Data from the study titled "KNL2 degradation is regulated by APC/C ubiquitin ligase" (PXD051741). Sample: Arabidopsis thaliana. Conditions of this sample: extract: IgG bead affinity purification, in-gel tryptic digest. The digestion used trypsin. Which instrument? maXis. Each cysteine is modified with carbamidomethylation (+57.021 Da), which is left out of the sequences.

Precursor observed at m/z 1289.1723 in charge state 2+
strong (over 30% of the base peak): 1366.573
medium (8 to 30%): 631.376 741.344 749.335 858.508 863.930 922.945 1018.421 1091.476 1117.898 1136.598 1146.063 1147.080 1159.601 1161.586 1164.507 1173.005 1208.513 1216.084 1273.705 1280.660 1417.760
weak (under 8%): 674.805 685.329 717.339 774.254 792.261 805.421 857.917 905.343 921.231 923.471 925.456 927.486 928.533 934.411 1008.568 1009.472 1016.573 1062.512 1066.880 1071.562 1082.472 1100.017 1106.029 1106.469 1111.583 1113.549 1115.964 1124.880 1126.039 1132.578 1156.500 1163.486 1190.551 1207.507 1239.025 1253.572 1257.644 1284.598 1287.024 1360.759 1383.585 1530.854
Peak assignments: 631.376 [y6]; 858.508 [y9]; 1016.573 [y11]; 1273.705 [y14]; 1360.759 [y15]; 1417.760 [y16]; 1530.854 [y17]; 934.411 [b8]; 1280.660 [precursor-NH3++]
Best match: VFINEEDSLLGSGSLSAGAVNITGVK
Certainty: good, 90%
Error: -1.3 ppm; Share of listed intensity explained: 15%; Backbone bonds with an ion: 8 of 25; Order not shown by the fragments: V1-S8, G13-L15, S16-A17, G18-V20, N21-K26